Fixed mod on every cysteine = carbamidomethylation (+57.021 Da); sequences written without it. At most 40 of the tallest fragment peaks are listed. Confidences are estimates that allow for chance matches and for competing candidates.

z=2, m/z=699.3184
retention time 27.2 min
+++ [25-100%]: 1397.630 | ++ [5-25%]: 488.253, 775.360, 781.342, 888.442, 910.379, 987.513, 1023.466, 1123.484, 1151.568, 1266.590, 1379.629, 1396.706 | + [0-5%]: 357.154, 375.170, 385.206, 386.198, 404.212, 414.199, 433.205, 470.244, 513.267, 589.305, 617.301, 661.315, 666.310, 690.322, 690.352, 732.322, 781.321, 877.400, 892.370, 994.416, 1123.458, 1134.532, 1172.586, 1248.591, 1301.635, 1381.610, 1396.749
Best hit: MDKLEDFDEQK 99%
Calculated mass: 1396.6180 Da; Cleavages seen: 8 of 10; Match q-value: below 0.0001
Peak assignments:
- y3, 404.212
- y5, 666.310
- y6, 781.342
- y7, 910.379
- y8, 1023.466
- y9, 1151.568
- y10, 1266.590
- b3, 375.170
- b4, 488.253
- b5, 617.301
- b6, 732.322
- b8, 994.416
- b9, 1123.458
- y3-H2O, 386.198
- y7-H2O, 892.370
- y9-NH3, 1134.532
- y10-H2O, 1248.591
- b3-H2O, 357.154
- b4-H2O, 470.244
- a5, 589.305
- precursor-H2O++, 690.322
- precursor, 1397.630

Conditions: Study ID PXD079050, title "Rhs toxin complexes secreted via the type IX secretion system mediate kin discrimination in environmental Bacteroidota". The sample analysed here came from Chryseobacterium nematophagum. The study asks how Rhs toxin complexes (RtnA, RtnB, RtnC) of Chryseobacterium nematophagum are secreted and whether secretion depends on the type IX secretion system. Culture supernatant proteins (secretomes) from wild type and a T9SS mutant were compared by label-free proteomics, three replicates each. Recorded for this sample: material: culture supernatant (secreted proteins); genotype: wild type; time: overnight culture; extract: TCA precipitation. Protein cleavage by trypsin. Measurements were performed with timsTOF HT as the instrument.